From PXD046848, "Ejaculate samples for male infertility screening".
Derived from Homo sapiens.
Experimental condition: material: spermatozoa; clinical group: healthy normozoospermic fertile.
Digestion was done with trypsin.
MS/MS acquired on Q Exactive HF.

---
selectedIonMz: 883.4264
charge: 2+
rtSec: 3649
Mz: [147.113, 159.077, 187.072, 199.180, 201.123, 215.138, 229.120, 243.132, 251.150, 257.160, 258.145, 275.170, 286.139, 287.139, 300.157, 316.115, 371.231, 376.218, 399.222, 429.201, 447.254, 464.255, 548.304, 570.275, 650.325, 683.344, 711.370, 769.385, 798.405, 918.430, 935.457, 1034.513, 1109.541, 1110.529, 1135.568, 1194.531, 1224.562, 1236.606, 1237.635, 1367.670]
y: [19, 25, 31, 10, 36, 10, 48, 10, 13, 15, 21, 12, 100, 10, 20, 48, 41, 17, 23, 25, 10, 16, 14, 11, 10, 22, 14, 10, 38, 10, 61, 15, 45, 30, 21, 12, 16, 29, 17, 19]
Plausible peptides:
* N[Deamidated]AELIDPSFQWYGPK | 0.98
PTMs: deamidation on N1
Elemental formula: C83H116N18O25
Monoisotopic mass: 1764.8359 Da
Precursor mass error: +1.3 ppm
Intensity explained: 25%
From protein: Zona pellucida-binding protein 1 (ZPBP, Q9BS86)
Protein positions: 92-106
Taxon: Homo sapiens
Neutral mass: 1764.838 Da
Order taken from the database: N1-A2, P7-Q10, Y12-P14
Peak identities: y1 at 147.11, a2 at 159.08, b2 at 187.07, b3 at 316.12, b4 at 429.20, y4 at 464.26, y5 at 650.33, y9 at 1109.54, y10 at 1224.56